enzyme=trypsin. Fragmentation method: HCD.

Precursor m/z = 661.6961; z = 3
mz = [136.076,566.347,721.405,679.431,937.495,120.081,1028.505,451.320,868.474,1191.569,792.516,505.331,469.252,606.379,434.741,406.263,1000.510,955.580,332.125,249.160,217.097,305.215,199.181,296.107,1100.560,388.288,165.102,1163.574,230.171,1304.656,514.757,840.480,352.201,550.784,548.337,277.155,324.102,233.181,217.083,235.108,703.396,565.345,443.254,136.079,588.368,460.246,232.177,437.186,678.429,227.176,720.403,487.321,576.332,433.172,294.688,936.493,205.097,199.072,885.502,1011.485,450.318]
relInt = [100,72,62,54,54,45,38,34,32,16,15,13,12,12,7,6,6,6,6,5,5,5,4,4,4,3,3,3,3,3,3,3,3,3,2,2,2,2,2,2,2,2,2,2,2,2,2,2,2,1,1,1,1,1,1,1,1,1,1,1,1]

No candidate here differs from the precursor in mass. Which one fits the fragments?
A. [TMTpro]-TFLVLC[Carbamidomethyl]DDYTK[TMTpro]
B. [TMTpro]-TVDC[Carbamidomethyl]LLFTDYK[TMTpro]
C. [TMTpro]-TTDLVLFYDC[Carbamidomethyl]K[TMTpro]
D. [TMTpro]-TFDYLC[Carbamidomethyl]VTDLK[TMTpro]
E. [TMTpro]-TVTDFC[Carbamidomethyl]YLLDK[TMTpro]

Answer: E

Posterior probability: 99%
Identified fragments:
- 120.08: immonium F
- 136.08: immonium Y
- 199.07: int(TD-H2O)
- 199.18: int(LL-CO)
- 217.08: int(TD)
- 227.18: int(LL)
- 249.16: int(YL-CO)
- 277.16: int(YL)
- 296.11: int(C[Carbamidomethyl]Y-CO)
- 305.22: cleaved tag
- 324.10: int(C[Carbamidomethyl]Y)
- 406.26: b1
- 437.19: int(C[Carbamidomethyl]YL)
- 451.32: y1
- 487.32: b2-H2O
- 505.33: b2
- 548.34: y2-H2O
- 566.35: y2
- 588.37: b3-H2O
- 606.38: b3
- 679.43: y3
- 703.40: b4-H2O
- 721.41: b4
- 792.52: y4
- 840.48: a5
- 868.47: b5
- 955.58: y5
- 1000.51: a6
- 1028.51: b6
- 1163.57: a7
- 1191.57: b7
- 1304.66: b8